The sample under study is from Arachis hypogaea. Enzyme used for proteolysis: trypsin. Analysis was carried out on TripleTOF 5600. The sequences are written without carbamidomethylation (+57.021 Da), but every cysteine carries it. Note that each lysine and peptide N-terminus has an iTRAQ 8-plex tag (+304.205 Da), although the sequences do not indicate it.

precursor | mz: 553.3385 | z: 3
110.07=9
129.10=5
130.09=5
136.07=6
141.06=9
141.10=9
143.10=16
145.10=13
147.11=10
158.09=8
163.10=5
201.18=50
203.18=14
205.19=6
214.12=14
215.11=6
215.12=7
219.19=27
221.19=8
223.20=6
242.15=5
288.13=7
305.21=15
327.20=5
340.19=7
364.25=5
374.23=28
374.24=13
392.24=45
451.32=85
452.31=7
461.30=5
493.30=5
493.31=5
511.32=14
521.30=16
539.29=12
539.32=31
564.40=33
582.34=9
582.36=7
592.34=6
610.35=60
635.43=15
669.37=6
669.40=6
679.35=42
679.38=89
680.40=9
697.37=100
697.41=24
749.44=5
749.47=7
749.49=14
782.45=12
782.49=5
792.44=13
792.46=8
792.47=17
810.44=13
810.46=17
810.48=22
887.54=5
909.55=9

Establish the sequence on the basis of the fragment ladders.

From precursor m/z 553.3385 and charge 3+, the neutral mass comes to 1656.994 Da.

y ladder, read from the C-terminal end, beginning with water plus a proton (19.018):
y1 451.32: +432.30 = K(+304.21)
y2 564.40: +113.08 = L/I
y3 635.43: +71.03 = A
y4 749.47: +114.04 = N
From the final y ion to the full peptide (MH+): 908.53 = a stretch that the mass alone does not identify

For the b series, read from the N-terminus and start from a proton (1.007):
b1 392.24: +391.23 = S with the terminal +304.21
b2 539.32: +147.08 = F
b3 610.35: +71.03 = A
b4 697.37: +87.02 = S
b5 810.46: +113.09 = L/I

The complement of y 749.47 lies 99.08 from b 810.46: V

Peptide match SFASIVNALK; calc. mass 1657.002 Da. Caveat: nothing in these steps tells L from I.

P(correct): 0.99
Marked peaks: 214.12 -> int. VN; 305.21 -> tag ion; 364.25 -> a1; 392.24 -> b1; 451.32 -> y1; 511.32 -> a2; 521.30 -> b2-H2O; 539.32 -> b2; 564.40 -> y2; 582.36 -> a3; 592.34 -> b3-H2O; 610.35 -> b3; 635.43 -> y3; 679.38 -> b4-H2O; 697.37 -> b4; 749.47 -> y4; 792.46 -> b5-H2O; 810.46 -> b5; 909.55 -> b6